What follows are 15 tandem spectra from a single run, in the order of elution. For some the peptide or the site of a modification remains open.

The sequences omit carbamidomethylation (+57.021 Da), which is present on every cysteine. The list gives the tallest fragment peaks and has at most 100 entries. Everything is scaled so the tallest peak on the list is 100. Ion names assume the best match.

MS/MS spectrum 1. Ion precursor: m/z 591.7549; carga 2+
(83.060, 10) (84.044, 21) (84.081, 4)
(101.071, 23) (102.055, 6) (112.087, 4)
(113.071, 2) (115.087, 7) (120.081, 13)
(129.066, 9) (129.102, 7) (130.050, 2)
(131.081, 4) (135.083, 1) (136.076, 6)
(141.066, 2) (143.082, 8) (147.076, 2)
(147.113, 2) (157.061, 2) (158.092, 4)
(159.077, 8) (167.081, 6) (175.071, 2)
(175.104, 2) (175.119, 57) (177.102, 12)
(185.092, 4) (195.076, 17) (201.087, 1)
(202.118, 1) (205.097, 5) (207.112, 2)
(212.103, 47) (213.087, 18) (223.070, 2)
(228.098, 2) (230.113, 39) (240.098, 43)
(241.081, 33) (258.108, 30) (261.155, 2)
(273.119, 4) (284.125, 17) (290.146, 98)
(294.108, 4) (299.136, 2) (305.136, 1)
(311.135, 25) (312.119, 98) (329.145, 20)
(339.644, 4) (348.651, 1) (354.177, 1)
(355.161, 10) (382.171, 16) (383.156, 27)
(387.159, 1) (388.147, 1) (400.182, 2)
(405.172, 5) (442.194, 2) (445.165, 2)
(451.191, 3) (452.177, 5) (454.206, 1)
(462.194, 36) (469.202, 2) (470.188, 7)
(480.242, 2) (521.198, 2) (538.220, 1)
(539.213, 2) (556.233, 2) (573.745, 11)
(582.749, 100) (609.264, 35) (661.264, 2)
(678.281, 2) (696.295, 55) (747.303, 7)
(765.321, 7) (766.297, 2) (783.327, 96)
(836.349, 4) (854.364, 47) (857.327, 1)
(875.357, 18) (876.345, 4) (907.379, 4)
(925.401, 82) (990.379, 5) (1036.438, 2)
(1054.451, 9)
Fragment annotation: 175.119 (y1 +R) | 290.146 (y2 +D) | 405.172 (y3 +D) | 462.194 (y4 +G) | 609.264 (y5 +F) | 305.136 (y5^2) | 696.295 (y6 +S) | 348.651 (y6^2) | 783.327 (y7 +S) | 854.364 (y8 +A) | 925.401 (y9 +A) | 1054.451 (y10 +E) | 258.108 (b2 +QE) | 329.145 (b3 +A) | 400.182 (b4 +A) | 158.092 (y1-17) | 273.119 (y2-17) | 387.159 (y3-18) | 388.147 (y3-17) | 445.165 (y4-17) | 678.281 (y6-18) | 339.644 (y6-18^2) | 765.321 (y7-18) | 766.297 (y7-17) | 836.349 (y8-18) | 1036.438 (y10-18) | 240.098 (b2-18) | 241.081 (b2-17) | 311.135 (b3-18) | 312.119 (b3-17) | 382.171 (b4-18) | 383.156 (b4-17) | 469.202 (b5-18) | 470.188 (b5-17) | 556.233 (b6-18) | 875.357 (b9-18) | 876.345 (b9-17) | 990.379 (b10-18) | 101.071 (a1) | 230.113 (a2) | 582.749 (prec-18^2) | 115.087 (int. AA-28) | 131.081 (int. AS-28) | 141.066 (int. AS-18) | 143.082 (int. AA) | 147.076 (int. SS-28) | 157.061 (int. SS-18) | 159.077 (int. AS) | 175.071 (int. SS) | 177.102 (int. FG-28) | 201.087 (int. EA) | 205.097 (int. FG) | 84.044 (E-18 immonium) | 102.055 (E immonium) | 112.087 (R-17 immonium) | 120.081 (F immonium)
Ranked matches:
#1 QEAASSFGDDR: almost certain
PTMs: none
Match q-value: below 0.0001
Stretches of unproven order: none

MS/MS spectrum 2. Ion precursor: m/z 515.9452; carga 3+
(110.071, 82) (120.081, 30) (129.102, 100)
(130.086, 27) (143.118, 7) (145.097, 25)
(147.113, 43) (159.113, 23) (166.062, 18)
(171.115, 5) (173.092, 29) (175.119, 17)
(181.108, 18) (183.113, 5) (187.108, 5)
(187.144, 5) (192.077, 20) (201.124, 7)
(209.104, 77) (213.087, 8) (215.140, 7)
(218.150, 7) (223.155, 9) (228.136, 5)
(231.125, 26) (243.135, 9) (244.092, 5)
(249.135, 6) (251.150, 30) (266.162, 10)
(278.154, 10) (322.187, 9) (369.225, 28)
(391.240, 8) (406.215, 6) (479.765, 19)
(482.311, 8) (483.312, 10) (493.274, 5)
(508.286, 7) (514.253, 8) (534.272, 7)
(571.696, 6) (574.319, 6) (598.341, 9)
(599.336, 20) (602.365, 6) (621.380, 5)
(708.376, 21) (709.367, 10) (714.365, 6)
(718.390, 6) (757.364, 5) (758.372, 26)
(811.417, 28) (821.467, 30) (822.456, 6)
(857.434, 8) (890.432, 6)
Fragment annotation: 147.113 (y1 +K) | 278.154 (y2 +M) | 391.240 (y3 +I) | 599.336 (y5 +HA) | 714.365 (y6 +D) | 811.417 (y7 +P) | 406.215 (y7^2) | 709.367 (y12^2) | 266.162 (b2 +KH) | 508.286 (b4 +LE) | 621.380 (b5 +I) | 129.102 (y1-18) | 130.086 (y1-17) | 249.135 (b2-17) | 718.390 (b6-17) | 534.272 (b9-17^2) | 322.187 (int. HAI) | 110.071 (H immonium)
Ranked matches:
#1 KHLEINPDHAIMK: almost certain
PTMs: none
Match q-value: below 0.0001
Stretches of unproven order: L3-E4, H9-A10

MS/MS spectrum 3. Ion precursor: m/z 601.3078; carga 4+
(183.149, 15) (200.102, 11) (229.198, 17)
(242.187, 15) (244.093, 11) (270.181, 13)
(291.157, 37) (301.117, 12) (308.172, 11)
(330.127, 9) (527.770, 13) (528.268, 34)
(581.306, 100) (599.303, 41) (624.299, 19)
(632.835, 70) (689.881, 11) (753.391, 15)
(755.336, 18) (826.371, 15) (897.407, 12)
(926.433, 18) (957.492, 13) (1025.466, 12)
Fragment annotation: 926.433 (y8) | 527.770 (y9^2 +K) | 632.835 (y11^2 +PI) | 308.172 (b3 +GIH) | 624.299 (b7) | 755.336 (b8 +M) | 826.371 (b9 +A) | 897.407 (b10 +A) | 1025.466 (b11 +Q) | 200.102 (int. AQ) | 242.187 (int. IK) | 244.093 (int. DQ) | 301.117 (int. AND)
Ranked matches:
#1 GIHAMGGMAAQIPIKHDQVANDK: highly likely
PTMs: none
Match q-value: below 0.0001
Stretches of unproven order: G1-H3, A4-G7, P13-I14, H16-K23

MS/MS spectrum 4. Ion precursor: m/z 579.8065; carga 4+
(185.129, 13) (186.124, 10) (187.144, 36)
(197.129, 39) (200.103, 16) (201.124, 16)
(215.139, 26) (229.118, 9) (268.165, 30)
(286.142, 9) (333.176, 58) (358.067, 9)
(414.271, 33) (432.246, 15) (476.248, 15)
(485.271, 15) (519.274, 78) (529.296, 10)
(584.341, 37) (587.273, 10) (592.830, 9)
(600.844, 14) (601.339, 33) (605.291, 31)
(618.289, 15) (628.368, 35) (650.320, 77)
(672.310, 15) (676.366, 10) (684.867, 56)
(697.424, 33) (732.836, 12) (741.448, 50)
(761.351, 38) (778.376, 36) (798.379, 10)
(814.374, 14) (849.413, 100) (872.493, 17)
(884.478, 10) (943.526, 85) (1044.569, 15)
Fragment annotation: 333.176 (y3 +GEK) | 432.246 (y4 +V) | 519.274 (y5 +S) | 650.320 (y6 +M) | 778.376 (y7 +Q) | 849.413 (y8 +A) | 485.271 (b5) | 584.341 (b6 +V) | 697.424 (b7 +I) | 684.867 (b13^2) | 761.351 (y7-17) | 186.124 (int. GK) | 200.103 (int. AQ) | 201.124 (int. EV-28) | 229.118 (int. EV) | 286.142 (int. GEV)
Ranked matches:
#1 IGKGEVIKGWDQGVAQMSVGEK: highly likely
PTMs: none
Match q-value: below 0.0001
Stretches of unproven order: I1-E5, K8-G13, G20-K22

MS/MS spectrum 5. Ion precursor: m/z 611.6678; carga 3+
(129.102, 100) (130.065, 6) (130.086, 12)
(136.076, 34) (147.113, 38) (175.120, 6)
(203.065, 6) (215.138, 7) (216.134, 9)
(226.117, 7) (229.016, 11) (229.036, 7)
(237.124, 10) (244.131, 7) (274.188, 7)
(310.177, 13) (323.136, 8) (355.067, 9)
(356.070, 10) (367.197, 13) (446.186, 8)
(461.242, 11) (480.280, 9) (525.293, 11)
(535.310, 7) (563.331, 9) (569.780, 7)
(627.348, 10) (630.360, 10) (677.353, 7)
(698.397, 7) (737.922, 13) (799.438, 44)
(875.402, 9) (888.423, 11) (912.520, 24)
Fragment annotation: 147.113 (y1 +K) | 310.177 (y2 +Y) | 367.197 (y3 +G) | 480.280 (y4 +L) | 627.348 (y5 +F) | 698.397 (y6 +A) | 799.438 (y7 +T) | 912.520 (y8 +L) | 525.293 (y9^2 +H) | 630.360 (y11^2 +PI) | 737.922 (y13^2 +SK) | 446.186 (b4) | 461.242 (b8^2) | 677.353 (b12^2) | 129.102 (y1-18) | 130.086 (y1-17) | 203.065 (a2) | 215.138 (int. LT) | 216.134 (int. KS) | 244.131 (int. DK) | 136.076 (Y immonium)
Ranked matches:
#1 DDKSKPIHLTAFLGYK: almost certain
PTMs: none
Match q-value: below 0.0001
Stretches of unproven order: D1-K3, P6-I7

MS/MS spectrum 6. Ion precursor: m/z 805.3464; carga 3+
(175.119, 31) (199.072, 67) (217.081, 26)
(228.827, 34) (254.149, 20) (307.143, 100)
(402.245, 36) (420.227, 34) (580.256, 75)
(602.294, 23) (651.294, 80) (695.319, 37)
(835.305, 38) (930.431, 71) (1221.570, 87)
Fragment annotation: 307.143 (y2 +CK) | 420.227 (y3 +I) | 580.256 (y4 +C) | 651.294 (y5 +A) | 1221.570 (y11) | 835.305 (b8)
Ranked matches:
#1 EGICGSCAMNIGGQNTLACICK: highly likely
PTMs: only the fixed ones
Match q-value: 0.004
Stretches of unproven order: E1-A8, M9-I11, G12-L17, C21-K22

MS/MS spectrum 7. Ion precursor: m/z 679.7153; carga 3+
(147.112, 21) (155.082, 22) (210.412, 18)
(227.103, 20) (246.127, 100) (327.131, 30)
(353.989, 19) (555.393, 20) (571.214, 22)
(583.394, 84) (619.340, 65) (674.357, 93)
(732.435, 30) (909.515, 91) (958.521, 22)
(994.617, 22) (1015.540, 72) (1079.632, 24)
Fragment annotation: 147.112 (y1 +K) | 619.340 (y6) | 732.435 (y7 +I) | 958.521 (y9 +PE) | 1015.540 (y10 +G) | 583.394 (b5) | 909.515 (b9) | 1079.632 (b11 +IG) | 155.082 (int. PG) | 227.103 (int. PE) | 327.131 (int. PGDG)
Ranked matches:
#1 RVTLIPGDGIGPEISASVQK: highly likely
PTMs: none
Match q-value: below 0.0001
Stretches of unproven order: R1-I5, P6-G9, P12-E13, S15-Q19

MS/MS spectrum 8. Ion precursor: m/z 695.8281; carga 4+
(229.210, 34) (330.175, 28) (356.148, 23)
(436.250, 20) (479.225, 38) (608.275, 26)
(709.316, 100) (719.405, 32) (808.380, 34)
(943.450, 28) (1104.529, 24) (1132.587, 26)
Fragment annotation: 479.225 (y4) | 608.275 (y5 +E) | 709.316 (y6 +T) | 808.380 (y7 +V) | 330.175 (y3-18) | 356.148 (int. PEE)
Ranked matches:
#1 SKGFGFVCFEKPEEATSAVTEMNSK: about even

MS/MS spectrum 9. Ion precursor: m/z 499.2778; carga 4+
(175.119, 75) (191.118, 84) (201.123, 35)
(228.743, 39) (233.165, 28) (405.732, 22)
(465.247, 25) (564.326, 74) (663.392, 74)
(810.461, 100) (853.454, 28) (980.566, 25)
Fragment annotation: 175.119 (y1 +R) | 564.326 (y4 +NFK) | 663.392 (y5 +V) | 810.461 (y6 +F) | 405.732 (y6^2) | 980.566 (y8 +GI) | 191.118 (a2)
Ranked matches:
#1 AFLRPETAQGIFVNFKR: highly likely
PTMs: none
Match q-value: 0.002
Stretches of unproven order: A1-Q9, G10-I11, N14-K16

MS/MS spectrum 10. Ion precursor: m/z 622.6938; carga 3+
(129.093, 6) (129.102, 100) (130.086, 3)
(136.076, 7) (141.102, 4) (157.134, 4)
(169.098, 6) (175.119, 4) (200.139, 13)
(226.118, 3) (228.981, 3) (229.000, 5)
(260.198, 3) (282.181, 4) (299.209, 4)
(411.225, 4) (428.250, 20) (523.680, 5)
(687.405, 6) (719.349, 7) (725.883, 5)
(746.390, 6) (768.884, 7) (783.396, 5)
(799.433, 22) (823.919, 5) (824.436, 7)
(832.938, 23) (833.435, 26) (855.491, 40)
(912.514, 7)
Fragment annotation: 687.405 (y6) | 855.491 (y8 +PA) | 428.250 (y8^2) | 799.433 (b7) | 912.514 (b8 +I) | 129.102 (y1-18) | 130.086 (y1-17) | 282.181 (int. PAL) | 411.225 (int. PALE)
Ranked matches:
#1 KISQVQDIVPALELANK: highly likely
PTMs: none
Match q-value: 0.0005
Stretches of unproven order: K1-D7, P10-A11, L12-K17

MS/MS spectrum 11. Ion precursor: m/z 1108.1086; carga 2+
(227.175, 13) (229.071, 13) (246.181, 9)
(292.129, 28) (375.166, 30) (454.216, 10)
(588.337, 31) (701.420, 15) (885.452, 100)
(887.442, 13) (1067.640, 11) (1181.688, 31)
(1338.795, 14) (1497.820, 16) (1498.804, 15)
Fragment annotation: 246.181 (y2 +VK) | 588.337 (y5 +LND) | 701.420 (y6 +I) | 1067.640 (y10) | 1181.688 (y11 +N) | 1497.820 (y14 +CGV) | 227.175 (b2 +LI)
Ranked matches:
#1 LIYQTVCGVNGPLVILNDVK: highly likely
PTMs: only the fixed ones
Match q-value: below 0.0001
Stretches of unproven order: Y3-V6, C7-V9, G11-V14, L16-D18, V19-K20

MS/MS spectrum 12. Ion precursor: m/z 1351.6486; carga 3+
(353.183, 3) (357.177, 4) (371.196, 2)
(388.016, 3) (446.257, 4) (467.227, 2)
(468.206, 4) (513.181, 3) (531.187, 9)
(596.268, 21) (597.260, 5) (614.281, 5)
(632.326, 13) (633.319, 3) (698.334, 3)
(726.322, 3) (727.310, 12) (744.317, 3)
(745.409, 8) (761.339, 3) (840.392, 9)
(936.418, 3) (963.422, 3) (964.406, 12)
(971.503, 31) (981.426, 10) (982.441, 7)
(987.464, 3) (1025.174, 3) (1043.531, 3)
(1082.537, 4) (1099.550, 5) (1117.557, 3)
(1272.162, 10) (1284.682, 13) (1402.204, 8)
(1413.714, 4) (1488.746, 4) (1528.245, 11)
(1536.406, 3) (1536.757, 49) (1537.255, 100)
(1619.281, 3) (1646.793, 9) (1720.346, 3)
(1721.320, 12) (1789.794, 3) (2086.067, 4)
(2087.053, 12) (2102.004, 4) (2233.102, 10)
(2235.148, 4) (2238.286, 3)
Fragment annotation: 446.257 (y4) | 632.326 (y6 +GE) | 745.409 (y7 +I) | 971.503 (y9 +PE) | 1099.550 (y10 +Q) | 1284.682 (y12 +GK) | 1413.714 (y13 +E) | 2086.067 (y20) | 1043.531 (y20^2) | 2233.102 (y21 +F) | 1402.204 (y26^2) | 1536.757 (y29^2 +PGD) | 1646.793 (y31^2 +GY) | 1720.346 (y32^2 +F) | 371.196 (b3 +EQL) | 614.281 (b5 +NE) | 761.339 (b6 +F) | 981.426 (b8 +GY) | 1082.537 (y10-17) | 1528.245 (y29-17^2) | 353.183 (b3-18) | 467.227 (b4-18) | 468.206 (b4-17) | 596.268 (b5-18) | 597.260 (b5-17) | 744.317 (b6-17) | 963.422 (b8-18) | 964.406 (b8-17) | 357.177 (int. LNE) | 531.187 (int. PGDTC) | 1537.255 (y29^2 isotope)
Ranked matches:
#1 EQLNEFGYPGDTCPVIFGSALCALEGKQPEIGEEAVK: highly likely
PTMs: only the fixed ones
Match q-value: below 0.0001
Stretches of unproven order: E1-L3, N4-E5, G7-Y8, P9-D11, T12-I16, G18-L24, G26-K27, P29-E30, G32-E33, E34-K37

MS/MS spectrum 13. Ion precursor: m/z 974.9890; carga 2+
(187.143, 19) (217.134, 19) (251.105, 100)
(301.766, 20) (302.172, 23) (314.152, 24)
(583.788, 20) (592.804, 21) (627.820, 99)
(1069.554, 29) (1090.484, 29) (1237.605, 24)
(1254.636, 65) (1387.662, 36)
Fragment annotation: 251.105 (y2 +TM) | 1069.554 (b10) | 1254.636 (b12 +NA) | 627.820 (b12^2) | 583.788 (b11-17^2) | 1237.605 (b12-17) | 302.172 (int. SLT)
Ranked matches:
#1 ALKEADNDIVNAIMSLTM: about even

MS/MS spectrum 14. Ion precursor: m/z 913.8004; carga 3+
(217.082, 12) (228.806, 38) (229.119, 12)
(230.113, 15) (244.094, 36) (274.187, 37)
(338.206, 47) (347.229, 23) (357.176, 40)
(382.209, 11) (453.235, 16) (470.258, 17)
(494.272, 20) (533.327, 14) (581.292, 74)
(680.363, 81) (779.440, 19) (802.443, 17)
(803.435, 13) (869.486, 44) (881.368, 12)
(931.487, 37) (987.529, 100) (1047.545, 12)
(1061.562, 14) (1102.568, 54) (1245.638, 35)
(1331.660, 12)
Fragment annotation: 347.229 (y3 +TVK) | 533.327 (y5 +SV) | 987.529 (y9) | 494.272 (y9^2) | 1102.568 (y10 +D) | 1331.660 (y12 +TQ) | 338.206 (b3 +(pyro)-QLI) | 453.235 (b4 +D) | 581.292 (b5 +Q) | 680.363 (b6 +V) | 779.440 (b7 +V) | 1061.562 (b10-18) | 217.082 (int. SE) | 229.119 (int. ID) | 230.113 (int. QT) | 244.094 (int. DQ) | 357.176 (int. IDQ) | 470.258 (int. LIDQ)
Ranked matches:
#1 (pyro)-QLIDQVVQTALSETQDPEDISVTVK: highly likely
PTMs: cyclisation to pyroglutamate on the N-terminus
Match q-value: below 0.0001
Stretches of unproven order: Q1-I3, Q8-E13, T14-Q15, P17-I20, S21-V22, T23-K25

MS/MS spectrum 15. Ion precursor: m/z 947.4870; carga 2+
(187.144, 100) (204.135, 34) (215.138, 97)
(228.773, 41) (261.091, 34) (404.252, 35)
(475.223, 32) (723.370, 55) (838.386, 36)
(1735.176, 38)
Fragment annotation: 204.135 (y2 +GK) | 404.252 (y4 +SL) | 723.370 (y7 +GFD) | 215.138 (b2 +TL) | 475.223 (b4 +ME) | 187.144 (a2) | 261.091 (int. ME)
Ranked matches:
#1 TLMELLNQLDGFDSLGK: highly likely
PTMs: none
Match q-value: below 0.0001
Stretches of unproven order: T1-L2, M3-E4, L5-D10, G11-D13, S14-L15, G16-K17

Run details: The analysed material came from Caenorhabditis elegans. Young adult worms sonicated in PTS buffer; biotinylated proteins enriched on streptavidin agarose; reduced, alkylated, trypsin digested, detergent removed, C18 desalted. Experimental condition: material: whole animals, neuronal proteins labelled by TurboID; genotype: pan-neuronal pkc-1(A160E) gain of function; pan-neuronal TurboID; time: young adult; extract: streptavidin-enriched proteins, total peptides. The peptides come from proteins digested with trypsin. Acquisition details: instrument Q Exactive HF, fragmentation HCD.